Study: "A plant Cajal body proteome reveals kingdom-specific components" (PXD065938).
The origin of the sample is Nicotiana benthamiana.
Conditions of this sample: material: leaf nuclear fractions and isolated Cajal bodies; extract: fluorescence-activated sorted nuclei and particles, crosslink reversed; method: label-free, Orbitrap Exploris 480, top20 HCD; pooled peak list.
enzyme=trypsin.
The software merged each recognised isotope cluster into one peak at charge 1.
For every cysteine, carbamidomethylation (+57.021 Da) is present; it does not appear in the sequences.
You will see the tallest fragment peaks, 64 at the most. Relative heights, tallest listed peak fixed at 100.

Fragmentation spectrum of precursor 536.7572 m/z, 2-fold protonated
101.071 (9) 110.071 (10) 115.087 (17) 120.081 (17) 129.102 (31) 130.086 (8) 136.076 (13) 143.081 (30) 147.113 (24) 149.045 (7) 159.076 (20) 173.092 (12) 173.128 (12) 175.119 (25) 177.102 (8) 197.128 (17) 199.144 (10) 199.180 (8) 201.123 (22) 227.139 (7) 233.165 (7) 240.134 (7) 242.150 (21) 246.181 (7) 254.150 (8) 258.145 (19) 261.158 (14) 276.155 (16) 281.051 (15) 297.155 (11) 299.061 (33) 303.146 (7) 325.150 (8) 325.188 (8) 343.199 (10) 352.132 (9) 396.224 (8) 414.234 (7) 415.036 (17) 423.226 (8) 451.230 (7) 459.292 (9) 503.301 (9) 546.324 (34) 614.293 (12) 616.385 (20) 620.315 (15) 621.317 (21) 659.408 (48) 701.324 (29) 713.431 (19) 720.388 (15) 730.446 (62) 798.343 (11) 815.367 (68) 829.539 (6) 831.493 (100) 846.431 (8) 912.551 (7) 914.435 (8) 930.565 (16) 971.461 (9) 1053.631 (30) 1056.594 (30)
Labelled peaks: {"175.119": "y1 +R", "451.230": "y3 +FE", "614.293": "y4 +Y", "701.324": "y5 +S", "815.367": "y6 +N", "914.435": "y7 +V", "971.461": "y8 +G", "159.076": "b2 +TG", "258.145": "b3 +V", "798.343": "y6-NH3", "240.134": "b3-H2O", "120.081": "immonium F", "136.076": "immonium Y"}
Suggested sequence: TGVNSYFER, 0.99
Modifications: none
Explained intensity: 21%
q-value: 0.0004